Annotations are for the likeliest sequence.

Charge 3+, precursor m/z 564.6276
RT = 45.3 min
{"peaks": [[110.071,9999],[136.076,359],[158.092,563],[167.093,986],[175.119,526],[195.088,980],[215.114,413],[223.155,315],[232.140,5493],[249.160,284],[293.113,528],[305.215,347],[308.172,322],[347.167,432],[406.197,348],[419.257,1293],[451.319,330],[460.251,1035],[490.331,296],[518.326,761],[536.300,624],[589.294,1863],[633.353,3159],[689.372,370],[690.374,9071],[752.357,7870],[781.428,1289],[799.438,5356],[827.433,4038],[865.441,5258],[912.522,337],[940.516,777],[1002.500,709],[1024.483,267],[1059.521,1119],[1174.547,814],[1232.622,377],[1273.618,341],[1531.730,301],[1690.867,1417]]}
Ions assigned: 110.071 -> H immonium | 136.076 -> Y immonium | 158.092 -> y1-NH3 | 167.093 -> int(GH-CO) | 175.119 -> y1 | 195.088 -> int(GH) | 215.114 -> y2-NH3 | 232.140 -> y2 | 293.113 -> int(YE) | 305.215 -> whole tag | 308.172 -> int(GHL) | 347.167 -> y3 | 406.197 -> int(LYE) | 419.257 -> b1 | 460.251 -> y4 | 490.331 -> a2 | 518.326 -> b2 | 589.294 -> y5 | 633.353 -> b3 | 690.374 -> b4 | 752.357 -> y6 | 799.438 -> a5 | 827.433 -> b5 | 865.441 -> y7 | 912.522 -> a6 | 940.516 -> b6 | 1002.500 -> y8 | 1059.521 -> y9 | 1174.547 -> y10 | 1232.622 -> b8 | 1273.618 -> y11
Best match: (+304.21)-NVDGHLYELDGR
Confidence: 0.99
Formula: C67[13C]7H115N19[15N]2O24 | Theoretical neutral mass: 1690.8599 Da | Bond coverage: 11 of 11 | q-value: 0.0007 | Taxon: Rattus norvegicus | Neutral mass: 1690.861 Da | Residues the ladder does not order: none

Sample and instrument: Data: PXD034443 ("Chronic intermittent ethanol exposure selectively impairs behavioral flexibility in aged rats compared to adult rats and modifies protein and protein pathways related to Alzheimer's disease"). The specimen is from Rattus norvegicus. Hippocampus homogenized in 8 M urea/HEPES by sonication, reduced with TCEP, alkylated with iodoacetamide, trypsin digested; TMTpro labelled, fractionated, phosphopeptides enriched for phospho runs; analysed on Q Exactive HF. Conditions of this sample: material: hippocampus; time: aged (70 weeks old at start); tmt mix: ethanol gavage and water gavage rats; fraction: 2. The protease here was trypsin. The data come from Q Exactive HF.